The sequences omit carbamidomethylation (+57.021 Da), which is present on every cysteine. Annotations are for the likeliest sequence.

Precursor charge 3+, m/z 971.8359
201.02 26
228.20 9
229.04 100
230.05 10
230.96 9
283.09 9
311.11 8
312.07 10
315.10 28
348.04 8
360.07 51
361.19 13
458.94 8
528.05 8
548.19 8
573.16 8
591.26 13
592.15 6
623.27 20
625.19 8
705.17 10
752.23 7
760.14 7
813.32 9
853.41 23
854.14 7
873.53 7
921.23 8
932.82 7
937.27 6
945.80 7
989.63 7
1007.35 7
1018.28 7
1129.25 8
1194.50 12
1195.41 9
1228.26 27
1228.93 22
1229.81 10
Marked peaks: y2 312.07; y5 623.27; y6 752.23; y7 853.41; y10 1194.50; y16²⁺ 932.82; y21²⁺ 1228.26; b2 229.04; b3 360.07; a2 201.02; b3 M+1 361.19; y10 M+1 1195.41
Top candidate: DLMVPYSNEIMTVLINNLTEPTIHR
Confidence: probable, 90%
Could also be: none
Elemental formula: C128H209N33O40S2; Theoretical neutral mass: 2912.4776 Da; Error: +2.8 ppm; Explained intensity: 54%; Cleavages seen: 9 of 24; Taxon: Drosophila melanogaster; Observed mass: 2912.486 Da; Stretches of unproven order: D1-L2, P5-E9, I10-I15, N16-L18, P21-I23, H24-R25

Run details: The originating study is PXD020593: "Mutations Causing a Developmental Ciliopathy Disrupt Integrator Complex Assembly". Species listed for the study: Drosophila melanogaster and Homo sapiens. The sample: strain: S2. Protease: trypsin. The mass spectrometer was Orbitrap Fusion. Fragment m/z values are accurate only to about 0.5.